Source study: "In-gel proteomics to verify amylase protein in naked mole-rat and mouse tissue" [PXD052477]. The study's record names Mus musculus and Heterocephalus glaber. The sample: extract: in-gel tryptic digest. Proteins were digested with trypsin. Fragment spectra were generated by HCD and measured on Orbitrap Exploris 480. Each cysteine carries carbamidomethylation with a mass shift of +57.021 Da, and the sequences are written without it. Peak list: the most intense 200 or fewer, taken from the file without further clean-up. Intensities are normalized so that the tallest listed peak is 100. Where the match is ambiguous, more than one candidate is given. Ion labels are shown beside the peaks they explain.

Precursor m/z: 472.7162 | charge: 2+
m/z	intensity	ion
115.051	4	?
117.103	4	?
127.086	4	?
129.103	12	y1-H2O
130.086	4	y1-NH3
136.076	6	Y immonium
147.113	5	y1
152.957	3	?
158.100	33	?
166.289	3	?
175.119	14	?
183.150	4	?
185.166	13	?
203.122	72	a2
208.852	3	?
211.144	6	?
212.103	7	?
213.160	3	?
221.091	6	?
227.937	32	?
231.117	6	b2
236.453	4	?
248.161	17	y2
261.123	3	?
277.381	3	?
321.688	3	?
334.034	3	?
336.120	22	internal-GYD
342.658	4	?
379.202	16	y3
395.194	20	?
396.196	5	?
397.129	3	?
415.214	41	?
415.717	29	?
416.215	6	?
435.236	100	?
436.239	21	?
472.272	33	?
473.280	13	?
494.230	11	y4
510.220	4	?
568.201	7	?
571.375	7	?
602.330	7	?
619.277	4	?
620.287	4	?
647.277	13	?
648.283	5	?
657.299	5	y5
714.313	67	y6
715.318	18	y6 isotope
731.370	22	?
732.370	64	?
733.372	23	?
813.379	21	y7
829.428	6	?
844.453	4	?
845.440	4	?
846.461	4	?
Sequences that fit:
1. MVGYDMTK (secure)
Modifications: none | Formula: C40H65N9O13S2 | Precursor error: +3.7 ppm | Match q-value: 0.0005 | Order taken from the database: none